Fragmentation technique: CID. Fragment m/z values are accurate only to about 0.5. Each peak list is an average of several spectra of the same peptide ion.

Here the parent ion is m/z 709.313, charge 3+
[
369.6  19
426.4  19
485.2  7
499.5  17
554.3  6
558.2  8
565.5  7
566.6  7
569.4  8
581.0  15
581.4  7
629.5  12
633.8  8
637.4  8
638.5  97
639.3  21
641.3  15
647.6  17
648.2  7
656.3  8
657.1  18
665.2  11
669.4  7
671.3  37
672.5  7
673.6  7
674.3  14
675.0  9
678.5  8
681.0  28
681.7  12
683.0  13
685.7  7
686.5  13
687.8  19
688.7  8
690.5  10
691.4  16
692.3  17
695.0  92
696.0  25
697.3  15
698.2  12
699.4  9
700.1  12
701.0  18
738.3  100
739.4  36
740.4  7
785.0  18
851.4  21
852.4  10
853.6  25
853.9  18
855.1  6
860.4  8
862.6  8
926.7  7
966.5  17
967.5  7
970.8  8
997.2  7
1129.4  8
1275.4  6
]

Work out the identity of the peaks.
y5 at 554.3, y6 at 641.3, y7 at 738.3, y8 at 851.4, y8++ at 426.4, y9 at 966.5, y10 at 1129.4, y10++ at 565.5, y11++ at 633.8, y12++ at 669.4, y14++ at 785.0, y15++ at 853.6, y15+++ at 569.4, y17+++ at 647.6, y18+++ at 671.3, b5 at 558.2, b8 at 860.4, b9++ at 499.5, b10++ at 581.0, b11 at 1275.4, b11++ at 638.5, b12++ at 695.0, b12-H2O++ at 685.7, y7 isotope at 739.4, y8 isotope at 852.4

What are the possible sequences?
{"DASFHC[Carbamidomethyl]AAHYDLPSGQHGR": "99%"}